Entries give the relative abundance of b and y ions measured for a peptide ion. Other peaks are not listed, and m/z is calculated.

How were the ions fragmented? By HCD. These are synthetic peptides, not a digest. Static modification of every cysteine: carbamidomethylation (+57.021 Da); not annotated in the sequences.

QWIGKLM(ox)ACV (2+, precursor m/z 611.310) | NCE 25
118.09 ... 13 [y1]
278.12 ... 34 [y2]
315.15 ... 30 [b2]
349.15 ... 19 [y3]
428.23 ... 12 [b3]
454.24 ... 26 [y8++]
472.75 ... 14 [b8++]
496.19 ... 7 [y4]
609.27 ... 11 [y5]
737.37 ... 9 [y6]
794.39 ... 100 [y7]
873.47 ... 3 [b7]
907.47 ... 81 [y8]
944.50 ... 4 [b8]
1093.55 ... 6 [y9]

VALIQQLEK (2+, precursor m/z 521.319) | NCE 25
147.11 ... 11 [y1]
171.11 ... 65 [b2]
276.16 ... 12 [y2]
284.20 ... 47 [b3]
323.18 ... 1 [y5++]
379.72 ... 5 [y6++]
389.24 ... 9 [y3]
397.28 ... 11 [b4]
436.27 ... 47 [y7++]
471.78 ... 8 [y8++]
517.30 ... 16 [y4]
525.34 ... 4 [b5]
645.36 ... 78 [y5]
653.40 ... 3 [b6]
758.44 ... 77 [y6]
766.48 ... 6 [b7]
871.52 ... 100 [y7]
895.52 ... 5 [b8]
942.56 ... 39 [y8]

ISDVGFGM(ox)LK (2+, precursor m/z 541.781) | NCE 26
147.11 ... 3 [y1]
201.12 ... 40 [b2]
260.20 ... 3 [y2]
316.15 ... 57 [b3]
334.68 ... 1 [y6++]
384.21 ... 3 [y7++]
407.23 ... 2 [y3]
415.22 ... 11 [b4]
441.72 ... 1 [y8++]
464.25 ... 18 [y4]
472.24 ... 3 [b5]
485.24 ... 3 [y9++]
611.32 ... 16 [y5]
619.31 ... 1 [b6]
668.34 ... 100 [y6]
676.33 ... 1 [b7]
767.41 ... 24 [y7]
823.37 ... 1 [b8]
882.44 ... 54 [y8]
936.45 ... 1 [b9]
969.47 ... 57 [y9]

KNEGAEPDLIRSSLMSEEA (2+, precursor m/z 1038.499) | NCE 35
219.10 ... 14 [y2]
243.15 ... 62 [b2]
372.19 ... 35 [b3]
429.21 ... 14 [b4]
500.25 ... 32 [b5]
629.29 ... 48 [b6]
755.90 ... 21 [b14++]
821.42 ... 21 [b15++]
841.37 ... 17 [b8]
929.45 ... 15 [b17++]
974.45 ... 14 [y18++]
993.98 ... 19 [b18++]
1009.46 ... 28 [y9]
1122.55 ... 20 [y10]
1235.63 ... 80 [y11]
1447.71 ... 100 [y13]

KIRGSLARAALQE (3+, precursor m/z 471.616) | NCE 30
148.06 ... 22 [y1]
271.67 ... 1 [b5++]
276.12 ... 2 [y2]
328.22 ... 1 [b6++]
363.73 ... 1 [b7++]
389.20 ... 1 [y3]
398.29 ... 1 [b3]
441.79 ... 3 [b8++]
455.31 ... 1 [b4]
477.30 ... 1 [b9++]
512.82 ... 26 [b10++]
542.34 ... 1 [b5]
569.36 ... 100 [b11++]
586.33 ... 1 [y11++]
633.39 ... 41 [b12++]
642.87 ... 1 [y12++]
655.42 ... 1 [b6]
758.42 ... 1 [y7]

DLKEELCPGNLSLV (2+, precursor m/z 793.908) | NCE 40
118.09 ... 23 [y1]
229.12 ... 58 [b2]
231.17 ... 100 [y2]
318.20 ... 11 [y3]
357.21 ... 30 [b3]
486.26 ... 73 [b4]
615.30 ... 74 [b5]
699.40 ... 33 [y7]
728.38 ... 74 [b6]
888.41 ... 100 [b7]
1042.49 ... 15 [b9]
1156.53 ... 16 [b10]

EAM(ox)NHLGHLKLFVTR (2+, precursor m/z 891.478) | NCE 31
175.12 ... 26 [y1]
201.09 ... 3 [b2]
276.17 ... 12 [y2]
375.24 ... 9 [y3]
522.30 ... 21 [y4]
592.37 ... 6 [y10++]
599.22 ... 22 [b5]
635.39 ... 15 [y5]
660.90 ... 37 [y11++]
712.31 ... 18 [b6]
717.92 ... 20 [y12++]
763.48 ... 26 [y6]
769.33 ... 6 [b7]
791.44 ... 9 [y13++]
826.96 ... 11 [y14++]
876.57 ... 24 [y7]
906.39 ... 8 [b8]
1013.63 ... 27 [y8]
1019.47 ... 5 [b9]
1070.65 ... 100 [y9]
1183.73 ... 47 [y10]
1320.79 ... 11 [y11]
1407.72 ... 4 [b12]
1434.83 ... 4 [y12]
1607.84 ... 3 [b14]

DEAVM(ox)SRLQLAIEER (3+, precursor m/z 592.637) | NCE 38
175.12 ... 37 [y1]
245.08 ... 100 [b2]
304.16 ... 51 [y2]
316.11 ... 36 [b3]
415.18 ... 3 [b4]
433.20 ... 12 [y3]
546.29 ... 19 [y4]
564.33 ... 9 [y9++]
607.85 ... 37 [y10++]
617.33 ... 27 [y5]
672.35 ... 3 [b12++]
681.36 ... 40 [y11++]
730.41 ... 20 [y6]
730.90 ... 17 [y12++]
766.42 ... 21 [y13++]
805.35 ... 1 [b7]
858.47 ... 12 [y7]
918.43 ... 1 [b8]
971.55 ... 12 [y8]
1046.49 ... 3 [b9]

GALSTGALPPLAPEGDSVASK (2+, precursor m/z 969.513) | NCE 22
234.14 ... 1 [y2]
242.15 ... 1 [b3]
305.18 ... 1 [y3]
329.18 ... 1 [b4]
430.23 ... 2 [b5]
487.25 ... 1 [b6]
558.29 ... 11 [b7]
634.33 ... 7 [y13++]
663.33 ... 1 [y7]
671.37 ... 36 [b8]
690.87 ... 1 [y14++]
768.43 ... 2 [b9]
805.43 ... 2 [y17++]
848.94 ... 1 [y18++]
889.43 ... 10 [y9]
960.46 ... 11 [y10]
978.56 ... 1 [b11]
1049.60 ... 5 [b12]
1170.60 ... 3 [y12]
1267.65 ... 100 [y13]
1380.74 ... 6 [y14]
1451.77 ... 1 [y15]
1508.80 ... 2 [y16]

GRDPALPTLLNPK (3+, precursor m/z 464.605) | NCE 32
147.11 ... 3 [y1]
213.61 ... 1 [b4++]
214.13 ... 3 [b2]
244.17 ... 23 [y2]
249.13 ... 2 [b5++]
305.67 ... 4 [b6++]
329.16 ... 17 [b3]
354.20 ... 1 [b7++]
358.21 ... 14 [y3]
391.74 ... 33 [y7++]
426.21 ... 8 [b4]
471.29 ... 13 [y4]
497.25 ... 100 [b5]
584.38 ... 19 [y5]
610.33 ... 52 [b6]
685.42 ... 31 [y6]
782.48 ... 36 [y7]
808.43 ... 2 [b8]
895.56 ... 1 [y8]

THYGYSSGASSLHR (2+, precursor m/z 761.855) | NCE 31
175.12 ... 12 [y1]
239.11 ... 100 [b2]
312.18 ... 4 [y2]
402.18 ... 34 [b3]
425.26 ... 2 [y3]
459.20 ... 6 [b4]
512.29 ... 2 [y4]
532.76 ... 1 [y10++]
561.27 ... 1 [y11++]
599.33 ... 3 [y5]
622.26 ... 5 [b5]
642.80 ... 4 [y12++]
670.36 ... 2 [y6]
709.29 ... 2 [b6]
711.33 ... 15 [y13++]
727.38 ... 8 [y7]
796.33 ... 1 [b7]
814.42 ... 13 [y8]
901.45 ... 26 [y9]
924.38 ... 1 [b9]
1064.51 ... 12 [y10]
1121.53 ... 54 [y11]
1284.60 ... 72 [y12]
1348.59 ... 1 [b13]